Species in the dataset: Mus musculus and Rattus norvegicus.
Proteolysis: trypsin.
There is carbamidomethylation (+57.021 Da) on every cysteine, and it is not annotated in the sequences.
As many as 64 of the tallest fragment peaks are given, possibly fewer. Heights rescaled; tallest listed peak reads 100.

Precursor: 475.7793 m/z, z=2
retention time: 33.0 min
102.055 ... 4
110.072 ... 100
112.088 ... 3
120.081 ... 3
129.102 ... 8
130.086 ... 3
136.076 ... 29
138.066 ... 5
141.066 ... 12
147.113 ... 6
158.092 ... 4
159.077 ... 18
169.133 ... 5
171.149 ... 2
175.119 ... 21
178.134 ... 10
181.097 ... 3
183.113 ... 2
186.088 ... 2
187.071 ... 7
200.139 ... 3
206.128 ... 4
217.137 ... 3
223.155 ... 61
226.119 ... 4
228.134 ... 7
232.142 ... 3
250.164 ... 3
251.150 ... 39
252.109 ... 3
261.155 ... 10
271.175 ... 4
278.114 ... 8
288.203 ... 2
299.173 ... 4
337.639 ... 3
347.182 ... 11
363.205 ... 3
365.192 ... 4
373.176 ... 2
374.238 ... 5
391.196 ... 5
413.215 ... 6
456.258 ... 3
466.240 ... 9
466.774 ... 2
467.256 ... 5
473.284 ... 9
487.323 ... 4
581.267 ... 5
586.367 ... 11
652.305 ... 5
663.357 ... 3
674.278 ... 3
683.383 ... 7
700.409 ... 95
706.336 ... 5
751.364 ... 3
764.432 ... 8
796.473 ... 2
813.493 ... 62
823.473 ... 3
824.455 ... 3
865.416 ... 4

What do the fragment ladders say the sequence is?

A precursor at m/z 475.7793 with charge 2+ means a neutral mass of 949.544 Da.

The y-ion series, read from the C-terminus, with a start of 19.018 (water plus a proton):
y1 175.119: +156.101 = R
y2 288.203: +113.084 = L/I
y4 473.284: +185.081 = possibly A + N, or G + Q
y5 586.367: +113.083 = L/I
y6 700.409: +114.042 = N
y7 813.493: +113.084 = L/I
The whole peptide (MH+) lies 137.06 above the last y ion, matching H

b series, reading in from the N-terminus, initial value a proton (1.007):
b2 251.150: +250.143 = possibly H + L/I
b3 365.192: +114.042 = N
b ion 663.357: +298.165 = an open gap
Mass difference, last b ion to MH+ minus H2O: 269.18 = possibly L/I + R

That gives HLNL(185.081 Da)LR; these steps do not settle the rest. L stands for leucine or isoleucine, which have the same mass.

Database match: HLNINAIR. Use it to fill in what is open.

The gap of 185.081 is NA, calculated 185.080.
The peptide's calculated mass is 949.546 Da.

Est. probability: 99%
Explained peaks: {"imm(H)": 110.072, "y6": 700.409, "y7": 813.493, "a2": 223.155, "b2": 251.150, "y1": 175.119, "y5": 586.367, "b3-18": 347.182, "y4": 473.284, "y6-17": 683.383, "internal-LN": 228.134, "internal-NINA": 413.215, "y1-17": 158.092, "y2-17": 271.175, "b3": 365.192, "internal-INA": 299.173, "y4-17": 456.258, "internal-LN-28": 200.139, "b6": 663.357, "imm(R-17)": 112.088, "precursor-18^2": 466.774, "internal-NA": 186.088, "y2": 288.203, "y7-17": 796.473}